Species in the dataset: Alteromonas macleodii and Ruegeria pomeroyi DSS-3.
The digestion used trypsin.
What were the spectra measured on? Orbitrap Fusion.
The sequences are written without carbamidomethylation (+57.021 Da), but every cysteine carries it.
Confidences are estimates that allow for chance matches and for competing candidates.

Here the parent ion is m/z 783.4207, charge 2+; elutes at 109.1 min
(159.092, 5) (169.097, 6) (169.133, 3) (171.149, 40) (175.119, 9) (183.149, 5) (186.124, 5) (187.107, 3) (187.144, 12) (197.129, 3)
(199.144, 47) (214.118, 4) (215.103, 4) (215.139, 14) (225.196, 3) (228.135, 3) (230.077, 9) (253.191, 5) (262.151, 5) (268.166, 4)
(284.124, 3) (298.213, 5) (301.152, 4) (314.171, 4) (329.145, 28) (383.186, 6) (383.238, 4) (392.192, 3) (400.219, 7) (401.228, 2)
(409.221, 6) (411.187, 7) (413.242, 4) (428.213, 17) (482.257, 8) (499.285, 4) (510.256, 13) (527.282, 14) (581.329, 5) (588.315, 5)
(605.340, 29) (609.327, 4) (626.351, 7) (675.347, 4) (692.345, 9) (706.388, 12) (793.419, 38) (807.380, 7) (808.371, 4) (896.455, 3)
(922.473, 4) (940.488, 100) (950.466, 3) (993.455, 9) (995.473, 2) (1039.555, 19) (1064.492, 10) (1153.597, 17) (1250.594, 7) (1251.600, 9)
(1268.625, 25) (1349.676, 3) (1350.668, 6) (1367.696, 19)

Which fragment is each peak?
175.119 -> y1 +R | 262.151 -> y2 +S | 409.221 -> y3 +F | 605.340 -> y5 +PV | 706.388 -> y6 +T | 793.419 -> y7 +S | 940.488 -> y8 +F | 1039.555 -> y9 +V | 1153.597 -> y10 +N | 1268.625 -> y11 +D | 1367.696 -> y12 +V | 199.144 -> b2 +VV | 298.213 -> b3 +V | 413.242 -> b4 +D | 527.282 -> b5 +N | 626.351 -> b6 +V | 392.192 -> y3-NH3 | 588.315 -> y5-NH3 | 922.473 -> y8-H2O | 1251.600 -> y11-NH3 | 1349.676 -> y12-H2O | 1350.668 -> y12-NH3 | 675.347 -> y12-H2O 2+ | 510.256 -> b5-NH3 | 609.327 -> b6-NH3 | 171.149 -> a2 | 499.285 -> a5 | 169.133 -> internal PV-CO | 186.124 -> internal NV-CO | 187.107 -> internal VD-CO | 197.129 -> internal PV | 214.118 -> internal NV | 215.103 -> internal VD | 230.077 -> internal DN | 314.171 -> internal VVD | 329.145 -> internal VDN | 428.213 -> internal VVDN

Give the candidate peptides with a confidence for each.
* VVVDNVFSTPVFSR (very strong, 99%)

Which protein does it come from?
O-succinylhomoserine sulfhydrylase (metZ, Q5LTR2, Ruegeria pomeroyi), residues 180 to 193.

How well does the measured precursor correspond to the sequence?
The computed m/z is 783.4197; the error is therefore +1.2 ppm.